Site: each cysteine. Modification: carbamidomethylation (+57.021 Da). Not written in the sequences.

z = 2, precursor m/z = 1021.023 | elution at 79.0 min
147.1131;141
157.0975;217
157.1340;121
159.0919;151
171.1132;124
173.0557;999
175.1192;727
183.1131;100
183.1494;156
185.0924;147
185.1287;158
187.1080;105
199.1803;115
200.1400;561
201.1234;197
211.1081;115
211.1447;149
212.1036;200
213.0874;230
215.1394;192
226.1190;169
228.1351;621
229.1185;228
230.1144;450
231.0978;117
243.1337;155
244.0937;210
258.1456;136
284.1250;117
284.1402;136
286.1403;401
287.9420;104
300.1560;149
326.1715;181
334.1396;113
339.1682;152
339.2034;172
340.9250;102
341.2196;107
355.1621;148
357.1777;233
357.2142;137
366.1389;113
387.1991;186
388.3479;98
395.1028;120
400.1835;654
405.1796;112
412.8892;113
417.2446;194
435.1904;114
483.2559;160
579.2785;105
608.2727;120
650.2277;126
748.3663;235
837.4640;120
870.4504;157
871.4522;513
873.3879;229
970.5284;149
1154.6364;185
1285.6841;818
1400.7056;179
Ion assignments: b1 (173.06); y1 (175.12); a2 (258.15); b2 (286.14); internal DPL (326.17); internal LNI (341.22); internal IQD (357.18); b3 (400.18); y3 (417.24); y6 (748.37); y11 (1285.68); y12 (1400.71)
Suggested sequence: (carb)-ELNIQDPLLDVAMELER, probable, 90%
Mods: carbamylation on the N-terminus
Molecular formula: C87H145N23O31S
Theoretical neutral mass: 2040.0198 Da
Cleavages seen: 8 of 16
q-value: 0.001
Measured neutral mass: 2040.031 Da

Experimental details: The specimen is from Vibrio anguillarum. Peptides were produced with trypsin as the protease. Recorded with HCD fragmentation (instrument: Q Exactive).